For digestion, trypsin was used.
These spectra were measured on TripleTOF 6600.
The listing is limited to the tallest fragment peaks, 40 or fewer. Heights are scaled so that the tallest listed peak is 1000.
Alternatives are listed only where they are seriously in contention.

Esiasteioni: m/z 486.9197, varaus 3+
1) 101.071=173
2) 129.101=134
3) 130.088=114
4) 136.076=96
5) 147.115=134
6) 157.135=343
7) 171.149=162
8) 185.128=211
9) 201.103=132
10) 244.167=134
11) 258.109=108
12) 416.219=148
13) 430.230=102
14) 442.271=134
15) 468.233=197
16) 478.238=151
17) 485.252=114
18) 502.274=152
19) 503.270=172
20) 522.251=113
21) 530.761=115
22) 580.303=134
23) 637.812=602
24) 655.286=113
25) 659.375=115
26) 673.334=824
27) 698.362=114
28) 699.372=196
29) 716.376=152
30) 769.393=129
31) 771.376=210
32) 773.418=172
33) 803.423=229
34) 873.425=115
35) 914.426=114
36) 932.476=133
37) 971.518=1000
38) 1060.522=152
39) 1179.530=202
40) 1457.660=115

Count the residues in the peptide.
Its length is 14 residues.

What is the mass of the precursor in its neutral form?
Neutral mass = 3 × (m/z − 1.00728) = 1457.737 Da.

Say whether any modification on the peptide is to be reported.
None.

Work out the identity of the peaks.
147.115 y1; 803.423 y8; 932.476 y9; 1060.522 y10; 530.761 y10^2; 580.303 y11^2; 637.812 y12^2; 673.334 y13^2; 185.128 b2; 129.101 y1-H2O; 130.088 y1-NH3; 522.251 y10-NH3^2; 157.135 a2; 101.071 imm(Q)

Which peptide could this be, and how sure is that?
IADVQEGDKADVAK
Chance of being right: 0.99

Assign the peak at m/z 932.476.
The signal at m/z 932.476 is annotated y9: the last 9 residues (EGDKADVAK), charge 1+.

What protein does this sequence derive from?
Aldehyde dehydrogenase domain-containing protein (A0A1Z5LI79), residues 40 to 53.

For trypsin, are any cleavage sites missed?
1 altogether: after K9.

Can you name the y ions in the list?
y1, y8, y9, y10, y11, y12 and y13.